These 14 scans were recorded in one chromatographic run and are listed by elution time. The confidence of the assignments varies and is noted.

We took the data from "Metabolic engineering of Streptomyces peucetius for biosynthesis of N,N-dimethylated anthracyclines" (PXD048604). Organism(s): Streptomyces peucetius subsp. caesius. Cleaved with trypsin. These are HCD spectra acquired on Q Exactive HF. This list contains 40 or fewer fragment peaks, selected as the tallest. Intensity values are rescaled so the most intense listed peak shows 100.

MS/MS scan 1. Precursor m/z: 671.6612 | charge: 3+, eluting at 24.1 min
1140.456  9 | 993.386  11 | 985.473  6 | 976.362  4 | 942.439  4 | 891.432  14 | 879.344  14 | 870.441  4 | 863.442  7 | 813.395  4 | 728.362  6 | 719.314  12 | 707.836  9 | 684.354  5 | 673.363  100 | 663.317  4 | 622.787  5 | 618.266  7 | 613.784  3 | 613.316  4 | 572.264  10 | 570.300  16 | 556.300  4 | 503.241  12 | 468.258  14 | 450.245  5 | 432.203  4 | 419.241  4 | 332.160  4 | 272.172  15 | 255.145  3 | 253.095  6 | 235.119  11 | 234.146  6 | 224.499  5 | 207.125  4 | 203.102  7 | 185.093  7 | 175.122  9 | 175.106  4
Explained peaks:
234.146	y2
468.258	y4
870.441	y8
985.473	y9
570.300	b5
728.362	b7
891.432	b8
572.264	b10++
622.787	b11++
707.836	b13++
450.245	y4-H2O
613.784	b11-H2O++
663.317	b12-H2O++
863.442	a8
Match: LRNAN[+0.9840]SAYHDTVAMPHSK
Posterior probability: 65%
Alternatives: LRN[+0.9840]ANSAYHDTVAMPHSK - 30%
Localization is not certain.

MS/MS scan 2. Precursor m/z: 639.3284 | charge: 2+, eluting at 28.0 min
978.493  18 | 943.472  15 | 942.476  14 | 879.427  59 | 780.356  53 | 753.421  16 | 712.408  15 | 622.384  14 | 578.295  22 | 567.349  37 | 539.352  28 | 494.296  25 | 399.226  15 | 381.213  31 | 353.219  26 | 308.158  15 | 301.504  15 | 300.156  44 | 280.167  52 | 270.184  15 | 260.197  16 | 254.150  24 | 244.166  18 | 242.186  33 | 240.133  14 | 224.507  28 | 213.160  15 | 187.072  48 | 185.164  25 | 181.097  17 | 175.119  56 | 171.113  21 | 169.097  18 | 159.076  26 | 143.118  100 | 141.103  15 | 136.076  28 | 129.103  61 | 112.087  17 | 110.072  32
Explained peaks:
578.295	y4
780.356	y6
879.427	y7
978.493	y8
187.072	b2
300.156	b3
399.226	b4
129.103	y1-H2O
381.213	b4-H2O
159.076	a2
270.184	internal-GLV
Match: EGLVVSDK[+57.0215]MDK
Posterior probability: 40%
Alternatives: EGLVVSDKM[+57.0215]DK - 25%; EGLVVSDKMD[+57.0215]K - 10%
Localization is not certain.

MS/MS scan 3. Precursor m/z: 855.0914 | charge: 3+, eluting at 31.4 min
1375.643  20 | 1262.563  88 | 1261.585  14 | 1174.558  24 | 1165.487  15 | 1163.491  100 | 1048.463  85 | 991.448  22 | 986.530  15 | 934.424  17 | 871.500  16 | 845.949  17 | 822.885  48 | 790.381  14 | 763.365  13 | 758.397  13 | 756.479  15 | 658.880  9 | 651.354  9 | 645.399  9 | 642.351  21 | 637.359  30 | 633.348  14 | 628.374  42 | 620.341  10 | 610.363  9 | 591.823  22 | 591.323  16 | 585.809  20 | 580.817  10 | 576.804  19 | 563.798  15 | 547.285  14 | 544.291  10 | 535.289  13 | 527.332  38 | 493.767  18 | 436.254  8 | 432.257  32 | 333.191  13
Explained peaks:
333.191	y3
432.257	y4
547.285	y5
763.365	y7
934.424	y9
991.448	y10
1048.463	y11
1163.491	y12
1262.563	y13
1375.643	y14
527.332	b4
628.374	b5
756.479	b6
871.500	b7
436.254	b7++
986.530	b8
493.767	b8++
544.291	b9++
651.354	b11++
758.397	b13++
610.363	b5-H2O
535.289	b9-H2O++
585.809	b10-H2O++
642.351	b11-H2O++
Match: [+57.0215]-RVTITKDDTTIVDGGGNSEDVTGR
Posterior probability: 75%
Alternatives: none in contention

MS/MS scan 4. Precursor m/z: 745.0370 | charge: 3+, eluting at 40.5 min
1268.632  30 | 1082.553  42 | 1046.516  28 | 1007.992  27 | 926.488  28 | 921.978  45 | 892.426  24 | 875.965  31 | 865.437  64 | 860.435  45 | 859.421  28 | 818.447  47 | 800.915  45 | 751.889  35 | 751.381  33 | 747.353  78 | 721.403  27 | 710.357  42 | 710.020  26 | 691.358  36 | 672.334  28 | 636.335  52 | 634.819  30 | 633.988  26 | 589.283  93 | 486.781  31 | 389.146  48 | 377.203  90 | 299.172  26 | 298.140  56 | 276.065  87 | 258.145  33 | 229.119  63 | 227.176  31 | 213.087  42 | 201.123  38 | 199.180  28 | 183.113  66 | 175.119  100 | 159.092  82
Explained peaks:
175.119	y1
486.781	y8++
636.335	y11++
751.381	y13++
800.915	y14++
865.437	y15++
921.978	y16++
276.065	b2
389.146	b3
751.889	y13++ 13C
Match: DC[+57.0215]LLEVTEPSDGRLVEKDR picked at isotope +2
Posterior probability: 90%
Alternatives: none in contention
Explained intensity: 30%

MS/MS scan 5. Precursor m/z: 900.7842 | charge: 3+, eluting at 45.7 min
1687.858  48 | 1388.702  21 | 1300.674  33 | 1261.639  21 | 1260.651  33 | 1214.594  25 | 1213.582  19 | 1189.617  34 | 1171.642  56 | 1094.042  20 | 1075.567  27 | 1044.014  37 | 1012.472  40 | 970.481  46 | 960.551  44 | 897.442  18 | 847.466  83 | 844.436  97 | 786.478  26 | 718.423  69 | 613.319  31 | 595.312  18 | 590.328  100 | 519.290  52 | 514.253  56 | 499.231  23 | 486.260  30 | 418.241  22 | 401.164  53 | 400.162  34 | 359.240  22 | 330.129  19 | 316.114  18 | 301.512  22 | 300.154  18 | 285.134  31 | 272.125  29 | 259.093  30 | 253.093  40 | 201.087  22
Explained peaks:
418.241	y4
519.290	y5
590.328	y6
718.423	y7
847.466	y8
960.551	y9
1075.567	y10
1189.617	y11
595.312	y11++
1260.651	y12
1388.702	y14
1687.858	y17
844.436	y17++
970.481	y19++
1044.014	y20++
1214.594	y23++
272.125	b3
401.164	b4
514.253	b5
613.319	b6
897.442	b8
1012.472	b9
201.087	internal-AE
253.093	internal-HD
259.093	internal-EE
285.134	internal-FH
300.154	internal-PTT
330.129	internal-AEE
400.162	internal-FHD
499.231	internal-VFHD
Match: AAEELVFHDPTTGAANDIEKATATAR picked at isotope +1
Posterior probability: 99%
Alternatives: none in contention
Explained intensity: 82%

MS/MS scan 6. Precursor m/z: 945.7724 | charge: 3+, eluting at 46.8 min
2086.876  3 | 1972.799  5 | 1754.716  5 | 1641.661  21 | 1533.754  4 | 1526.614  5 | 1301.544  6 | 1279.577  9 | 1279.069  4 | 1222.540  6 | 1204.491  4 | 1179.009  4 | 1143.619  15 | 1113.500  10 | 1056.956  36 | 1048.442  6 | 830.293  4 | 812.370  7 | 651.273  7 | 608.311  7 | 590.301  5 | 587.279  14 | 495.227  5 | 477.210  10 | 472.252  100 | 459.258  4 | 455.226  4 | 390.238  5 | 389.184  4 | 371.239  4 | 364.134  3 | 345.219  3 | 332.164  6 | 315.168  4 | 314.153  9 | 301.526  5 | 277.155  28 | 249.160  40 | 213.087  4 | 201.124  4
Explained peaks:
472.252	y4
587.279	y5
1204.491	y11
1301.544	y12
651.273	y12++
1056.956	y19++
1113.500	y20++
1179.009	y21++
1222.540	y22++
1279.069	y23++
277.155	b2
390.238	b3
608.311	b5
455.226	y4-NH3
1526.614	y14-H2O
1048.442	y19-NH3++
459.258	b4-H2O
590.301	b5-H2O
249.160	a2
201.124	internal-LS
213.087	internal-DP
314.153	internal-LSM-H2O
332.164	internal-LSM
1279.577	y23++ 13C
Match: YLLSMLPSNNRENPPTGSC[+57.0215]DDPAER picked at isotope +2
Posterior probability: 90%
Alternatives: none in contention
Explained intensity: 76%

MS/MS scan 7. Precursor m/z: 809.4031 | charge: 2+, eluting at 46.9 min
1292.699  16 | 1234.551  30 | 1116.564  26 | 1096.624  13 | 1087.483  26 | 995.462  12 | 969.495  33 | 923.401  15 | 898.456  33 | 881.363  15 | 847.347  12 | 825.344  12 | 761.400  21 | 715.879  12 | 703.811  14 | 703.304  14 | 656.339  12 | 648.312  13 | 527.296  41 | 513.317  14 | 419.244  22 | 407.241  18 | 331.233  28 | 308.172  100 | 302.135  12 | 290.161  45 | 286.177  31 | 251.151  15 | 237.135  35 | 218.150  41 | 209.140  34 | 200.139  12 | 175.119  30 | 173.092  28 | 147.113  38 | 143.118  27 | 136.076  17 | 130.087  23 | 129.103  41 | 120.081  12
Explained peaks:
175.119	y1
419.244	y3
648.312	y5
761.400	y6
898.456	y7
1116.564	y9
302.135	b3
120.081	imm(F)
Match: VSDAQFAHLNDMLR picked at isotope +1
Posterior probability: 99%
Alternatives: none in contention
Explained intensity: 17%

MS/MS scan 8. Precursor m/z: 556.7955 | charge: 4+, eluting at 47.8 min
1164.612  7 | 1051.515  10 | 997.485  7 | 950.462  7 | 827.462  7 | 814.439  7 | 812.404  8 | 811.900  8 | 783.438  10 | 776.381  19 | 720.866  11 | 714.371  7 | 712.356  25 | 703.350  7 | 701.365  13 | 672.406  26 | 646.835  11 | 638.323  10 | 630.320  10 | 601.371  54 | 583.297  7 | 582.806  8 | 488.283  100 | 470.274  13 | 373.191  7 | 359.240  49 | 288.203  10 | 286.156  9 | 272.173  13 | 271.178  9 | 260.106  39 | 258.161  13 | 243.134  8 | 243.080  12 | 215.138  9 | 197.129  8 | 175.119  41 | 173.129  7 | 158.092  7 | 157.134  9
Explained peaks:
175.119	y1
288.203	y2
359.240	y3
488.283	y4
601.371	y5
672.406	y6
260.106	b2
373.191	b3
997.485	b8
712.356	b12++
776.381	b13++
811.900	b14++
158.092	y1-NH3
271.178	y2-NH3
470.274	y4-H2O
783.438	y7-NH3
243.080	b2-NH3
703.350	b12-H2O++
197.129	internal-LT-H2O
215.138	internal-LT
243.134	internal-LE
812.404	b14++ 13C
Match: MQLTETHRPTLDQALEAIR picked at isotope +1
Posterior probability: 99%
Alternatives: none in contention
Explained intensity: 74%

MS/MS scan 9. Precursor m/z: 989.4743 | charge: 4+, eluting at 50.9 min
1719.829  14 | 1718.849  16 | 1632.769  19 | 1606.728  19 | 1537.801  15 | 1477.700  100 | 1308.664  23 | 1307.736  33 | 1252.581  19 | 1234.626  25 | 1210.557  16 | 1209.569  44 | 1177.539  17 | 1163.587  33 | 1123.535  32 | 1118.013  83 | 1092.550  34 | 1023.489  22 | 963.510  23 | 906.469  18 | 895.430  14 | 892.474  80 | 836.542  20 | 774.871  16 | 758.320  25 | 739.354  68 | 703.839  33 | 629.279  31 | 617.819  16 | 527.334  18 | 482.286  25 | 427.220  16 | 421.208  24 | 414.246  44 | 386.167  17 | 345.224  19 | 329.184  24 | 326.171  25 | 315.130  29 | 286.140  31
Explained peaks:
345.224	y3
482.286	y4
892.474	y8
963.510	y9
1123.535	y10
1252.581	y11
1606.728	y15
1118.013	y21++
906.469	b9
1092.550	b10
1163.587	b11
1234.626	b12
617.819	b12++
703.839	b14++
1477.700	b15
739.354	b15++
774.871	b16++
1718.849	b18
286.140	internal-VEG
315.130	internal-AAGD
326.171	internal-PDL
427.220	internal-PDLT
629.279	internal-PDLTSD
Match: LAVEGVEHAWAAGDAAAVPDLTSDEPGAEC[+57.0215]APNAQHAVR picked at isotope +2
Posterior probability: 90%
Alternatives: none in contention
Explained intensity: 67%

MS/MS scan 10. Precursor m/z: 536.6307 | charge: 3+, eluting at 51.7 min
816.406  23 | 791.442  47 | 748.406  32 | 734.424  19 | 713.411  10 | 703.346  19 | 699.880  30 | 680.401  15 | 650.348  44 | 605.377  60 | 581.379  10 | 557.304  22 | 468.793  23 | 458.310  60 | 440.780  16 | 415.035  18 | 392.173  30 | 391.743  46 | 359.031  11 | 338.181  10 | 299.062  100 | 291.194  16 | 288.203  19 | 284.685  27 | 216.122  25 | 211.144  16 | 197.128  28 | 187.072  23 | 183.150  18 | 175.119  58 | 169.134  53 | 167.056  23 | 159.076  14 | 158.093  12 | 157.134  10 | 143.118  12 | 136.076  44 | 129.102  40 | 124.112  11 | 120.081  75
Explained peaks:
175.119	y1
288.203	y2
458.310	y4
605.377	y5
734.424	y6
791.442	y7
703.346	b7
158.093	y1-NH3
120.081	imm(F)
Match: MKGTVGELGEFGLIR picked at isotope +1
Posterior probability: 99%
Alternatives: none in contention
Explained intensity: 32%

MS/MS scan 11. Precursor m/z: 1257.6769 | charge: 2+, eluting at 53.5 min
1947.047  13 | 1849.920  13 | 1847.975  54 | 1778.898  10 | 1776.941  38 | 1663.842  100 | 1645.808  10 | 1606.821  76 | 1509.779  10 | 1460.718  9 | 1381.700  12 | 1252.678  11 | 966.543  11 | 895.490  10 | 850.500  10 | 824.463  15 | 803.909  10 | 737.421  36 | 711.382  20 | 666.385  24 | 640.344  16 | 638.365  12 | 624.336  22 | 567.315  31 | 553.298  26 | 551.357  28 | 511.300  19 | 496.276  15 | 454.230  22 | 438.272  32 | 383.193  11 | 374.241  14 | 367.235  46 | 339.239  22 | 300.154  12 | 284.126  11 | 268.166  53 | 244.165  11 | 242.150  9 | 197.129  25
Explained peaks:
374.241	y4
511.300	y5
640.344	y6
711.382	y7
824.463	y8
895.490	y9
966.543	y10
1252.678	y13
1381.700	y14
1509.779	y16
1606.821	y17
803.909	y17++
1663.842	y18
1776.941	y19
1847.975	y20
1947.047	y21
300.154	b3
496.276	b5
567.315	b6
666.385	b7
737.421	b8
850.500	b9
1645.808	y18-H2O
197.129	internal-PV
242.150	internal-AVA
268.166	internal-PVA
284.126	internal-GEP
367.235	internal-PVAV
383.193	internal-GEPV
438.272	internal-PVAVA
551.357	internal-PVAVAL
Match: IGEPVAVALGPGAENTAAALAEHGAVK picked at isotope +1
Posterior probability: 99%
Alternatives: none in contention
Explained intensity: 84%

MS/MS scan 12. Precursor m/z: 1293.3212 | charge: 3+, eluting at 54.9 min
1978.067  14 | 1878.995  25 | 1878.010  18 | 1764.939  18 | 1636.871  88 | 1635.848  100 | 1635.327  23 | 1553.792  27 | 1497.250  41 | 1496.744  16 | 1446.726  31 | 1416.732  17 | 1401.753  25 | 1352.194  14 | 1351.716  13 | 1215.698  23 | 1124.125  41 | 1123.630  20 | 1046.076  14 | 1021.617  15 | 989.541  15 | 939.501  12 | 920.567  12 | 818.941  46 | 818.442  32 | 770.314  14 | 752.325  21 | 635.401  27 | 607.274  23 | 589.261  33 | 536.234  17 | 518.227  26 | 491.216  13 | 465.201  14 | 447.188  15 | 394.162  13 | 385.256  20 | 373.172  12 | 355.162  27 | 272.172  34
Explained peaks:
272.172	y2
385.256	y3
635.401	y5
920.567	y8
1021.617	y9
1215.698	y11
1401.753	y13
818.442	y15++
1764.939	y16
1878.010	y17
939.501	y17++
1123.630	y21++
1446.726	y27++
1497.250	y28++
1553.792	y29++
1635.327	y30++
373.172	b4
536.234	b5
607.274	b6
1351.716	y25-H2O++
1352.194	y25-NH3++
355.162	b4-H2O
518.227	b5-H2O
589.261	b6-H2O
752.325	b7-H2O
394.162	internal-TEY
465.201	internal-ATEY
818.941	y15++ 13C
1124.125	y21++ 13C
Match: AATEYAYLTGDQ[+0.9840]TEDGVLVLEPHGEGHTATIHLLPR picked at isotope +2
Posterior probability: 85%
Alternatives: none in contention
Explained intensity: 67%

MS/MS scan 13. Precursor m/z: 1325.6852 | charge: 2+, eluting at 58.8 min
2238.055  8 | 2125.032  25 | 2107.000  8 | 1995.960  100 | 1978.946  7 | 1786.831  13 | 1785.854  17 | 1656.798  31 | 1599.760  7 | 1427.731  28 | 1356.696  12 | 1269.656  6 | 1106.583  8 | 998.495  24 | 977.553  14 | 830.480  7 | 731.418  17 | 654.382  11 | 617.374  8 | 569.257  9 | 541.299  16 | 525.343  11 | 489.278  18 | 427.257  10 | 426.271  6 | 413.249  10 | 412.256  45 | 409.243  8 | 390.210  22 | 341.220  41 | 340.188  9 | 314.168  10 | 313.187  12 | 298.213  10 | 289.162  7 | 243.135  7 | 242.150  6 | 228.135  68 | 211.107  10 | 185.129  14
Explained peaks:
289.162	y3
390.210	y4
489.278	y5
617.374	y6
731.418	y7
830.480	y8
977.553	y9
1106.583	y10
1269.656	y11
1356.696	y12
1427.731	y13
1599.760	y15
1656.798	y16
1785.854	y17
1995.960	y19
998.495	y19++
2125.032	y20
228.135	b2
341.220	b3
412.256	b4
525.343	b5
654.382	b6
1978.946	y19-NH3
2107.000	y20-H2O
211.107	b2-NH3
185.129	internal-IA
242.150	internal-QI
243.135	internal-IE
298.213	internal-IAI
313.187	internal-QIA
340.188	internal-IEP
426.271	internal-QIAI
427.257	internal-IAIE
569.257	internal-PIEGGD
Match: VQIAIEPIEGGDASYEFVNKVTGGR picked at isotope +1
Posterior probability: 99%
Alternatives: none in contention
Explained intensity: 91%

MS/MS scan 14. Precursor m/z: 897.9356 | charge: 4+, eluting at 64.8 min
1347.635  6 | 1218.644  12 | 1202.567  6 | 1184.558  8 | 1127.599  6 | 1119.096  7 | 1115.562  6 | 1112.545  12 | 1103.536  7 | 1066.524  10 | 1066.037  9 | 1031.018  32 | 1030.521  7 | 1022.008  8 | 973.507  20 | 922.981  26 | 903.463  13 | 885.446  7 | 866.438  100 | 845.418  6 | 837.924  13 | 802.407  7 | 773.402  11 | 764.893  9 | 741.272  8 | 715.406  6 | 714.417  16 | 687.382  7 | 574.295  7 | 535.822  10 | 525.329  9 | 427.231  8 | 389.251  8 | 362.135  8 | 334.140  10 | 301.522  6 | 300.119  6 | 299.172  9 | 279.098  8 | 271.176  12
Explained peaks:
389.251	y3
714.417	y6
535.822	y9++
773.402	y13++
837.924	y14++
866.438	y15++
922.981	y16++
973.507	y17++
1031.018	y18++
1112.545	y19++
299.172	b4
427.231	b5
574.295	b6
687.382	b7
802.407	b8
903.463	b9
1202.567	b12
271.176	y2-NH3
764.893	y13-NH3++
1022.008	y18-H2O++
1103.536	y19-H2O++
885.446	b9-H2O
1184.558	b12-H2O
1347.635	b13-H2O
279.098	internal-YD
300.119	internal-PDS
741.272	internal-PDSYYD
Match: AAGVQFLDTPDSYYDTLGEW[+31.9898]AGETRVPVETLR
Posterior probability: 85%
Alternatives: none in contention
Precursor mass error: +2.1 ppm | Explained intensity: 79%